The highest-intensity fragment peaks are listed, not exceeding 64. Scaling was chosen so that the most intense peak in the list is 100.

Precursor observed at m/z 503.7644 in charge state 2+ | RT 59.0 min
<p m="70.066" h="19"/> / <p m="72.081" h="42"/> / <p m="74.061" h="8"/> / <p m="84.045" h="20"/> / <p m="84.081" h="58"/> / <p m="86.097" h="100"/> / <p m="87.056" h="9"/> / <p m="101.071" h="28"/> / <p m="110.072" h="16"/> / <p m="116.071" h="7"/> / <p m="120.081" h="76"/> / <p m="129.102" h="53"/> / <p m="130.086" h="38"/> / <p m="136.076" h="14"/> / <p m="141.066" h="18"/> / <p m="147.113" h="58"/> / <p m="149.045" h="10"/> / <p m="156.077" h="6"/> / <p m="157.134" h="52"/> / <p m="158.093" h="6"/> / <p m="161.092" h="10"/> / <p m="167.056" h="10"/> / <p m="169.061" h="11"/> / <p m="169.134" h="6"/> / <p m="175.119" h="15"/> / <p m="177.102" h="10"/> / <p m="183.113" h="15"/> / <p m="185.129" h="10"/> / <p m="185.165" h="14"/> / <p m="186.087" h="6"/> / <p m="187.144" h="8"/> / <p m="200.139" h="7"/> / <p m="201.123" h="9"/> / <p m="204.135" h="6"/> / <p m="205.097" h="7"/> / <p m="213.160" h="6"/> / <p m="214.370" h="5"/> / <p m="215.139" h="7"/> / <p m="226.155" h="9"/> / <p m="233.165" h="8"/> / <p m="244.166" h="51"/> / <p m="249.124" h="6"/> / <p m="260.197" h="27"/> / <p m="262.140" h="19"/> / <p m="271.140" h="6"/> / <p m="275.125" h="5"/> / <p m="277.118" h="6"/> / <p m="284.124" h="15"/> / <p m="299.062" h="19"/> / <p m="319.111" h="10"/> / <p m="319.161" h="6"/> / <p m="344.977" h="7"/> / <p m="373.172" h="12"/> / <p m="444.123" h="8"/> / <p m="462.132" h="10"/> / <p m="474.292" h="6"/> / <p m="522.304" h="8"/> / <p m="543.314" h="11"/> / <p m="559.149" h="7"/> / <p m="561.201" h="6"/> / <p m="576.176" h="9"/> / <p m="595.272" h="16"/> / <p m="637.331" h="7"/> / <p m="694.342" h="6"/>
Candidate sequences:
  AIQVGFEDK (confidence 0.98)
Modified residues: none | Molecular formula: C45H71N11O15 | Calculated mass: 1005.5131 Da | Protein match: Large ribosomal subunit protein uL3 (rplC, P60448) | Residues: 48-56 | Organism: Staphylococcus aureus
Assignments: 72.081: Imm-V | 84.045: Imm-E-H2O | 84.081: Imm-K-NH3 | 86.097: Imm-L/I | 101.071: Imm-Q | 120.081: Imm-F | 129.102: y1-H2O | 130.086: y1-NH3 | 147.113: y1 | 157.134: a2 | 185.129: b2 | 262.140: y2 | 373.172: y3-H2O | 595.272: y5 | 694.342: y6

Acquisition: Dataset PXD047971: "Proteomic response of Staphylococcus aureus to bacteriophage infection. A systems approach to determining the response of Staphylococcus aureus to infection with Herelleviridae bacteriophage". This one is from Staphylococcus aureus. The study asks how a phage-resistant clinical Staphylococcus aureus strain of sequence type 239 responds to infection with a Herelleviridae phage. Exponential cultures were either infected with phage vB_SauM-515A1 at MOI 10 or left uninfected for 30 min, in three biological replicates, and analysed by proteomics alongside transcriptomics. Recorded for this sample: strain: SA191REV (sequence type 239); material: cells; medium: LB. Protein digestion was performed with trypsin. Data were collected on Q Exactive HF.